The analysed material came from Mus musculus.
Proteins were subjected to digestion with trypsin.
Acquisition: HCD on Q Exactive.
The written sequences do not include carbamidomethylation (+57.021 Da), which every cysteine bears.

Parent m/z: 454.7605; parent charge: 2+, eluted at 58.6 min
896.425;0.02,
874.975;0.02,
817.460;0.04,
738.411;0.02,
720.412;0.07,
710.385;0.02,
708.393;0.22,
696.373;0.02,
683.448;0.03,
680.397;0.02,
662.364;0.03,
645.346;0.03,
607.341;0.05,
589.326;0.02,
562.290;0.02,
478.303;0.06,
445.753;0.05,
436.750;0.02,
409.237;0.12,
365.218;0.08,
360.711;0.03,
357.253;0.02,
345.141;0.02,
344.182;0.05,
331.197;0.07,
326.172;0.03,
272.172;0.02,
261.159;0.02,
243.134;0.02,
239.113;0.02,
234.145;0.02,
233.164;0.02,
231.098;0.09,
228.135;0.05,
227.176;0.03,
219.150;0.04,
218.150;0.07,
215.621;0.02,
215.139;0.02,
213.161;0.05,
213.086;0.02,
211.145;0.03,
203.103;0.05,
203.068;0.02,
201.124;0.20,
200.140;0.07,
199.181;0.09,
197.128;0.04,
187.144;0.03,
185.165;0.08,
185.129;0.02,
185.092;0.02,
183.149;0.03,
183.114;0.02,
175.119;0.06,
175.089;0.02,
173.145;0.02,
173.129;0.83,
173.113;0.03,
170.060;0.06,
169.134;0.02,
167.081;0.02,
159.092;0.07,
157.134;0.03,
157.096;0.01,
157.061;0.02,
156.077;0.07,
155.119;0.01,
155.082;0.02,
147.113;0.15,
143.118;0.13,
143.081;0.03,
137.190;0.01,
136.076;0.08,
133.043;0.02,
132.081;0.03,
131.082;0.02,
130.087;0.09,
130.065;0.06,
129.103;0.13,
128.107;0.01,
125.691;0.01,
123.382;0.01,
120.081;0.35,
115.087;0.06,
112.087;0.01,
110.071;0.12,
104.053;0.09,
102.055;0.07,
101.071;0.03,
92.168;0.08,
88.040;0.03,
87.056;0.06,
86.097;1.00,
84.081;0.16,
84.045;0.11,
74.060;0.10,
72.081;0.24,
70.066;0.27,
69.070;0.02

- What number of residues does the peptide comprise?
  Peptide length = 8 residues.

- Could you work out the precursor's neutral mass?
  The m/z less the proton mass (1.00728), all multiplied by 2, is 907.506 Da.

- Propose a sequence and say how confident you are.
  SLTELFAK
Confidence: high, 99%

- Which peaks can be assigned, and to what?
  86.097: L/I immonium; 173.129: a2; 120.081: F immonium; 708.393: y6; 201.124: b2; 84.081: K-NH3 immonium; 147.113: y1; 129.103: y1-H2O; 84.045: E-H2O immonium; 74.060: T immonium; 130.087: y1-NH3; 231.098: internal-TE; 365.218: y3; 200.140: y2-H2O; 218.150: y2; 102.055: E immonium; 478.303: y4; 445.753: p-H2O++; 344.182: internal-LTE; 607.341: y5; 203.103: internal-TE-CO; 197.128: internal-LT-H2O; 187.144: internal-LT-CO; 326.172: internal-LTE-H2O; 243.134: internal-EL; 261.159: internal-LF; 233.164: internal-LF-CO; 183.114: b2-H2O; 215.139: internal-LT; 213.086: internal-TE-H2O